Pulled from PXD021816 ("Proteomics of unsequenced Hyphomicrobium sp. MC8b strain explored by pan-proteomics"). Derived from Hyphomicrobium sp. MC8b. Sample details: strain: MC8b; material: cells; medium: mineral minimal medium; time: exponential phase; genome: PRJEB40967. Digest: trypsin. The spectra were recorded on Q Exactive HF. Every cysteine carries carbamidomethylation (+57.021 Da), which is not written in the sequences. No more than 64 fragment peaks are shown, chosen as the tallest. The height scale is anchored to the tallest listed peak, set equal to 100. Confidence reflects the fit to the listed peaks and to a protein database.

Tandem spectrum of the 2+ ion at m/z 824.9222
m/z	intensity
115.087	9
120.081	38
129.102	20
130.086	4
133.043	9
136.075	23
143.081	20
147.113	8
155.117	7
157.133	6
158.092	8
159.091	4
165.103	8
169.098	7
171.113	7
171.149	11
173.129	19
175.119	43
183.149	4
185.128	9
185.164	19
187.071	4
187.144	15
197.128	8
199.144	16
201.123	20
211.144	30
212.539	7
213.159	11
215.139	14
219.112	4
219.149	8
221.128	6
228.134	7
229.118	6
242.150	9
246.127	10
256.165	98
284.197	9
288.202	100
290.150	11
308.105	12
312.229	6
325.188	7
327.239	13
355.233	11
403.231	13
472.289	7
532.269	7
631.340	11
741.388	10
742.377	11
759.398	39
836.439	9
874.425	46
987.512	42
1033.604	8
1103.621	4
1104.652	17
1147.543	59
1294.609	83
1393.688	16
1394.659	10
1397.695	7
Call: AALVFCIDQVEDLR
Assignment confidence: 0.99
PTMs: only the fixed ones; Molecular formula: C72H117N19O23S; Share of listed intensity explained: 70%; Cleavages seen: 12 of 13; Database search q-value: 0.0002; Measured neutral mass: 1647.830 Da; Order taken from the database: none
Peak annotations: 288.20 is y2+, 256.17 is b3+, 1294.61 is y10+, 1147.54 is y9+, 874.43 is y7+, 175.12 is y1+, 987.51 is y8+, 759.40 is y6+, 120.08 is Imm-F, 143.08 is b2+, 201.12 is int ID-CO, 185.16 is int LV-CO, 1393.69 is y11+, 327.24 is a4+, 403.23 is y3+, 308.11 is int FC, 631.34 is y5+, 213.16 is int LV, 742.38 is y6-NH3+, 355.23 is b4+, 741.39 is y6-H2O+, 284.20 is int ALV, 115.09 is a2+, 185.13 is int AL, 133.04 is Imm-C(cam), 158.09 is y1-NH3+, 532.27 is y4+, 228.13 is int QV, 229.12 is int ID, 157.13 is int AL-CO